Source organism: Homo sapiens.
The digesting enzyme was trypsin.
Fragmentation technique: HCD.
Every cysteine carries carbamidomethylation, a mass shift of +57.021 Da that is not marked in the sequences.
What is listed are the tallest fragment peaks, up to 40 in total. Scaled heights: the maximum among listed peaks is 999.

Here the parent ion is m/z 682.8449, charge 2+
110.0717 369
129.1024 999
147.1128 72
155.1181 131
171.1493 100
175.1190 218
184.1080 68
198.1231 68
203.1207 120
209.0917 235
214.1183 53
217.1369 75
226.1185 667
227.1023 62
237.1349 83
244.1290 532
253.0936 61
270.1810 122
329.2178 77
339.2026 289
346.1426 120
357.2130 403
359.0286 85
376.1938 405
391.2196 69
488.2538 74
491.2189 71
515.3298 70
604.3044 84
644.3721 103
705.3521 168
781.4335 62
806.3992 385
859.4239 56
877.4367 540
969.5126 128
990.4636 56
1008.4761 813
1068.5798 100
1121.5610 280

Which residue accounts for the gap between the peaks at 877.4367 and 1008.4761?
The separation is 131.0394, consistent with methionine (M) at residue mass 131.0405.

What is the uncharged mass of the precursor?
From (m/z − 1.00728) × 2 we get 1363.675 Da.

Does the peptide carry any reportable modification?
No modification to report.

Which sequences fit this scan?
DKIMATTIDNSR (secure)

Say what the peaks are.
{"y9": 1008.48, "b2-H2O": 226.12, "y8": 877.44, "b2": 244.13, "y3": 376.19, "b3": 357.21, "y7": 806.40, "b3-H2O": 339.20, "y10": 1121.56, "y1": 175.12, "y6": 705.35, "y5": 604.30, "a3": 329.22, "b4": 488.25, "y4": 491.22, "b2-NH3": 227.10, "y8-H2O": 859.42, "y9-H2O": 990.46}
Probable second peptide in the scan: VMDVHDGKVVSTHEQVLR [z=3] - b3 346.14, y4 515.33, y5 644.37, y6 781.43, y8 969.51, y9 1068.58